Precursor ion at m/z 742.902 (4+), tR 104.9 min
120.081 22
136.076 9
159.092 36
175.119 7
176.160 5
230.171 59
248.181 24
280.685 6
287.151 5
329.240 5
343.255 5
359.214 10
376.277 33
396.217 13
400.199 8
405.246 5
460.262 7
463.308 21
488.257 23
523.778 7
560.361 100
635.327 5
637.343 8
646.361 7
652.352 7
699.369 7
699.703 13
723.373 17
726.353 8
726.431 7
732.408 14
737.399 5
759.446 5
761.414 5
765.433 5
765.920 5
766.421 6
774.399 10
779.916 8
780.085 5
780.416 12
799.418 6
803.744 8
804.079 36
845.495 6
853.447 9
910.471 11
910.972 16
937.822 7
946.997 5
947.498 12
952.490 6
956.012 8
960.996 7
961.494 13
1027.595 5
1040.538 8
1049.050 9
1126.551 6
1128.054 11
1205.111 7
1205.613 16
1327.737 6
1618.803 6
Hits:
* [+229.1629]-EEFRPSAPYRIFNTWLGDPSK[+229.1629] - high, 99%
Modified residues: a TMT 6/10/11-plex tag on the N-terminus and a TMT 6/10/11-plex tag on K21
Chemical formula: C132[13C]8H208N32[15N]2O37
Cleavages seen: 10 of 20
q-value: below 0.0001
Protein: 4-aminobutyrate aminotransferase, mitochondrial (Abat, P61922)
Measured neutral mass: 2967.579 Da
Order not shown by the fragments: P5-A7, P8-W15, G17-D18
Annotation: 120.08 (imm F), 136.08 (imm Y), 159.09 (imm W), 230.17 (whole tag), 280.69 (y3++), 359.21 (b1+), 376.28 (y1+), 396.22 (b4++), 460.26 (a2+), 463.31 (y2+), 488.26 (b2+), 523.78 (b7++), 560.36 (y3+), 635.33 (b3+), 723.37 (b10-NH3++), 732.41 (y5+), 774.40 (b4-NH3+), 779.92 (b11-NH3++), 780.42 (b11-NH3++ 13C), 803.74 (b18+++), 845.50 (y6+), 853.45 (b12-NH3++), 910.47 (b13-NH3++), 910.97 (b13-NH3++ 13C), 961.00 (b14-NH3++), 961.49 (b14-NH3++ 13C), 1205.11 (b18++), 1205.61 (b18++ 13C)

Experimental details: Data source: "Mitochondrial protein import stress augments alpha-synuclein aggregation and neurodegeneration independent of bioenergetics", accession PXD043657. This sample is of Mus musculus origin. Sample conditions: material: spinal cord, Triton X-100 insoluble fraction; extract: 0.5% Triton X-100 insoluble fraction. Digestion enzyme: trypsin. The data come from Orbitrap Fusion Lumos.